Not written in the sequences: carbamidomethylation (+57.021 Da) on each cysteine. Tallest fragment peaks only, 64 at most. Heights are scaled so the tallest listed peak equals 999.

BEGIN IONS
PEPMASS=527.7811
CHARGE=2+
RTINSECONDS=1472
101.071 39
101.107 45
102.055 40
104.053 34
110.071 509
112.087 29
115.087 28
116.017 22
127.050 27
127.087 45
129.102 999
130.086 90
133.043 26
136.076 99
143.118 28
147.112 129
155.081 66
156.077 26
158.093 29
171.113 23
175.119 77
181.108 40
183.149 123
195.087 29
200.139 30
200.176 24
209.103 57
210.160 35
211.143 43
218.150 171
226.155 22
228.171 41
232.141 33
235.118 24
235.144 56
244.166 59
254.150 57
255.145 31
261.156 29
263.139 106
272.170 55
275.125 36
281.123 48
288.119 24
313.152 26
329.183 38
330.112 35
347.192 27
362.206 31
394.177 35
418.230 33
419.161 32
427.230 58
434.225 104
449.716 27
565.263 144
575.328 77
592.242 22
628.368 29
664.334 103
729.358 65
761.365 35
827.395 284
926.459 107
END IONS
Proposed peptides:
1) KVYVMSEAK: 0.99
Modified residues: none | Mass error: -4.9 ppm | Share of listed intensity explained: 57% | Order not fixed by the main ion series: none
Peak assignments: y1+ (147.112), y2+ (218.150), y3+ (347.192), y4+ (434.225), y5+ (565.263), y6+ (664.334), y7+ (827.395), y8+ (926.459), b2+ (228.171), y1-H2O+ (129.102), y1-NH3+ (130.086), y2-H2O+ (200.139), y3-H2O+ (329.183), y4-NH3++ (209.103), b2-H2O+ (210.160), b2-NH3+ (211.143), a1+ (101.107), a2+ (200.176), int(SEA) (288.119), int(VYV) (362.206), int(YVM) (394.177), int(MSEA) (419.161), E immonium (102.055), M immonium (104.053), Y immonium (136.076)

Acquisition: Digestion enzyme: trypsin. Precursors were fragmented using HCD; instrument: Q Exactive HF.